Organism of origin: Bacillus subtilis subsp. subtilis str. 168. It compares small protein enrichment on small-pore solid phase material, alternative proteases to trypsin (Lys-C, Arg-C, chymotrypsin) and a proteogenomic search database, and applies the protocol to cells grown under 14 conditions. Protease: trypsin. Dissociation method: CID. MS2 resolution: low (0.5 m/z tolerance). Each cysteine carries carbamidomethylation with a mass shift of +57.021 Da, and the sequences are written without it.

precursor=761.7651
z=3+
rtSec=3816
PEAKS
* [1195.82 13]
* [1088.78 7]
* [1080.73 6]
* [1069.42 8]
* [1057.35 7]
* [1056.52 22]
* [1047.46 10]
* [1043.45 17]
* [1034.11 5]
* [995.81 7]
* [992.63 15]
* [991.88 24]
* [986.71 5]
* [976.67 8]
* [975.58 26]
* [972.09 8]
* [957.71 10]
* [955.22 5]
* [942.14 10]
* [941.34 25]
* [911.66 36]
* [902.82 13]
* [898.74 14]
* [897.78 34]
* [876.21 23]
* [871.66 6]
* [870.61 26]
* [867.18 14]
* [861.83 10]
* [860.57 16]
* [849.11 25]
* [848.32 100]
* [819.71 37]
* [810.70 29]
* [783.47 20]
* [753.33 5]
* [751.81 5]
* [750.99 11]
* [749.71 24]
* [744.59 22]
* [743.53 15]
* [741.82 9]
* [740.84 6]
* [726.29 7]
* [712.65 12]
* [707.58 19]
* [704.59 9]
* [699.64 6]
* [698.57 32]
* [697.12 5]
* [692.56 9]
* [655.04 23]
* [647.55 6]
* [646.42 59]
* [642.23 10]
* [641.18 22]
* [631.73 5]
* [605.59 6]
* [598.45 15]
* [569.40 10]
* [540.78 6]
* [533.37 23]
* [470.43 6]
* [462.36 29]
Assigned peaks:
  462.36 y4
  533.37 y5 +A
  646.42 y6 +I
  860.57 y8 +TI
  975.58 y9 +D
  1088.78 y10 +I
  707.58 y13^2+ +PLD
  750.99 y14^2+ +S
  1043.45 y19^2+
  783.47 b7
  870.61 b8 +S
  1080.73 b10 +PL
  540.78 b10^2+
  1195.82 b11 +D
  598.45 b11^2+
  655.04 b12^2+ +I
  712.65 b13^2+ +D
  819.71 b15^2+ +TI
  876.21 b16^2+ +I
  911.66 b17^2+ +A
  955.22 b18^2+ +S
  1069.42 b20^2+ +VE
  698.57 y13-18^2+
  1034.11 y19-18^2+
  810.70 b15-18^2+
  867.18 b16-18^2+
  995.81 b19-18^2+
  647.55 y6 13C
  871.66 b8 13C
Leading candidate: VVDLRTVSPLDIDTIIASVEK (0.99)
Modifications: none | Molecular formula: C101H175N25O34 | Mass error: +0.1 ppm | Explained intensity: 51% | Bond coverage: 12 of 20 | Protein: Pyruvate dehydrogenase E1 component subunit beta (pdhB, P21882) | Cleavage: one end was not made by the enzyme | Residues the ladder does not order: D3-V7, P9-L10, T14-I15, V19-E20